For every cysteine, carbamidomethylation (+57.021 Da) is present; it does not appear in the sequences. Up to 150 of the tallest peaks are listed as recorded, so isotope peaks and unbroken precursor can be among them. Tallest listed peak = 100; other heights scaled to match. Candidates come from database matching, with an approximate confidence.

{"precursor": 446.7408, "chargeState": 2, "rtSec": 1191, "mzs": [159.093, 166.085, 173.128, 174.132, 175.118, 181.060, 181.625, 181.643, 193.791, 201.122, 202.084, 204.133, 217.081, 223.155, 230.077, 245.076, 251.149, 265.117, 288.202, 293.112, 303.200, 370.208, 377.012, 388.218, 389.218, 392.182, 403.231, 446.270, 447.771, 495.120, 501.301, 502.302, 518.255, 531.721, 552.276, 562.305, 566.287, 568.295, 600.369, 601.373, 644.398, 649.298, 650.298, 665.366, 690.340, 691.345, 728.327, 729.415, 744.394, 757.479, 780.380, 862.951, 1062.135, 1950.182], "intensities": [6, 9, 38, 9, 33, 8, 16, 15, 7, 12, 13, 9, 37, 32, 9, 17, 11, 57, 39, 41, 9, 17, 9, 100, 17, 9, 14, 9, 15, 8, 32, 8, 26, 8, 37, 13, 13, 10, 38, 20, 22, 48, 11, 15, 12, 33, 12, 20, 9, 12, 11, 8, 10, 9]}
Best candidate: YEVLPSGK [99%]
Molecular formula: C41H65N9O13
Precursor error: -3.5 ppm
Cleavages seen: 5 of 7
Species: Saccharomyces cerevisiae
Order not shown by the fragments: P5-S6, G7-K8
Annotated peaks: y4 = 388.218; a2 = 265.117; b2 = 293.112; y6 = 600.369; y5 = 501.301; y7 = 729.415; y6 isotope = 601.373; y4-H2O = 370.208; y4 isotope = 389.218; b3 = 392.182; y2 = 204.133; y5 isotope = 502.302

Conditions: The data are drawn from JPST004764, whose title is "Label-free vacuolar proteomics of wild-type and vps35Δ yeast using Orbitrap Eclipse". Derived from Saccharomyces cerevisiae. The study asks which proteins, especially retromer cargoes, accumulate in the vacuole when the retromer subunit Vps35 is missing. Vacuoles were isolated from wild-type and vps35 deletion budding yeast grown to stationary phase and compared by label-free proteomics. Conditions of this sample: strain: BY4741; material: isolated vacuoles; genotype: vps35 deletion; time: stationary phase. Proteolytic enzyme: trypsin. Precursors were fragmented using HCD; instrument: Orbitrap Eclipse.